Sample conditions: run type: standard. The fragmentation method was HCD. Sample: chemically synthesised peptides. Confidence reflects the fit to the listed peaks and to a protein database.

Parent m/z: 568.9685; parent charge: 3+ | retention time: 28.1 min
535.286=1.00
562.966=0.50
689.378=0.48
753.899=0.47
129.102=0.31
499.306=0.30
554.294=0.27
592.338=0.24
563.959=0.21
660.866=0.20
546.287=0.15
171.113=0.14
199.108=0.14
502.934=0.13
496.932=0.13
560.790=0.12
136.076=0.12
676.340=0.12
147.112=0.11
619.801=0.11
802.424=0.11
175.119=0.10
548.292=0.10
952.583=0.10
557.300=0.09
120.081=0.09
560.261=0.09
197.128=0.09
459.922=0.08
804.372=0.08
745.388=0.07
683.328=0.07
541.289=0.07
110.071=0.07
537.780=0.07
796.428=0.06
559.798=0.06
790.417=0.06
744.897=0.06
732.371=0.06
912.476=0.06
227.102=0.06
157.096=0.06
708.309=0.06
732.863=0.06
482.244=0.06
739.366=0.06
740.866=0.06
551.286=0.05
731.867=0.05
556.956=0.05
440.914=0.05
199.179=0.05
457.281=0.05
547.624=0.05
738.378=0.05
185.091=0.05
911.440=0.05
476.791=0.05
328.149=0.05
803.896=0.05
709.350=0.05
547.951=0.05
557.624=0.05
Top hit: TPEGHGEVRLHLGFR
Chance of being right: 99%
PTMs: none; Chemical formula: C75H117N25O21; Theoretical neutral mass: 1703.8856 Da; Precursor error: -1.1 ppm; Intensity explained: 52%; Backbone bonds with an ion: 7 of 14; Measured neutral mass: 1703.884 Da
Peak labels: imm. H 110.07, imm. F 120.08, a2 171.11, y1 175.12, b2 199.11, b3 328.15, y12(3+) 459.92, y8(2+) 499.31, y13(3+) 502.93, y14(3+) 535.29, precursor-H2O(3+) 562.97, y10(2+) 592.34, y11(2+) 660.87, y12(2+) 689.38, y13-H2O(2+) 744.90, y13-NH3(2+) 745.39, y13(2+) 753.90, y14(2+) 802.42